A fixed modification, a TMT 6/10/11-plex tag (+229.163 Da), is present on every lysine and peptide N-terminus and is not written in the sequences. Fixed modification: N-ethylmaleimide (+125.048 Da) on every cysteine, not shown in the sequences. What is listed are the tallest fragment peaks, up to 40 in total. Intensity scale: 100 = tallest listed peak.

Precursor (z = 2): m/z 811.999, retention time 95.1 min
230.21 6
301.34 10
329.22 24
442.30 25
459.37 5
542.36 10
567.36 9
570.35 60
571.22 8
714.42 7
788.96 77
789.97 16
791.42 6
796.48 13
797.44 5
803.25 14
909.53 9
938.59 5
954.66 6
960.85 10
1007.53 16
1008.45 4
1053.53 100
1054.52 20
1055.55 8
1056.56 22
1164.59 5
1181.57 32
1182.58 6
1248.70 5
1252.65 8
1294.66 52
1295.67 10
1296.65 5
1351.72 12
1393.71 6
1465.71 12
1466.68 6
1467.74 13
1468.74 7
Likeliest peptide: VLQPT(fo)IFPVVPR
Posterior probability: 90%
Modified residues: formylation on T5 | Molecular formula: C75[13C]4H128N17[15N]O18 | Calculated monoisotopic mass: 1621.9759 Da | Matched intensity: 69% | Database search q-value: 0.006 | Source protein: Long-chain-fatty-acid--CoA ligase 1 (Acsl1, P41216) | Observed mass: 1621.983 Da
Peak annotations: a1 = 301.34, b1 = 329.22, b2 = 442.30, a3 = 542.36, y5 = 567.36, b3 = 570.35, b3 M+1 = 571.22, y6 = 714.42, b5 = 796.48, b5 M+1 = 797.44, p-H2O²⁺ = 803.25, b6 = 909.53, y8-H2O = 938.59, y9 = 1053.53, y9 M+1 = 1054.52, b7 = 1056.56, y10-NH3 = 1164.59, y10 = 1181.57, y10 M+1 = 1182.58, b9 = 1252.65, y11 = 1294.66, y11 M+1 = 1295.67, b10 = 1351.72

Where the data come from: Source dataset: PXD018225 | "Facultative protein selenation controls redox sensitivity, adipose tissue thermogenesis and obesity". The sample was prepared from Mus musculus. Digestion: trypsin. Peptides were fragmented with CID and the spectra were recorded on LTQ Orbitrap Velos. Fragment tolerance: 0.5 m/z.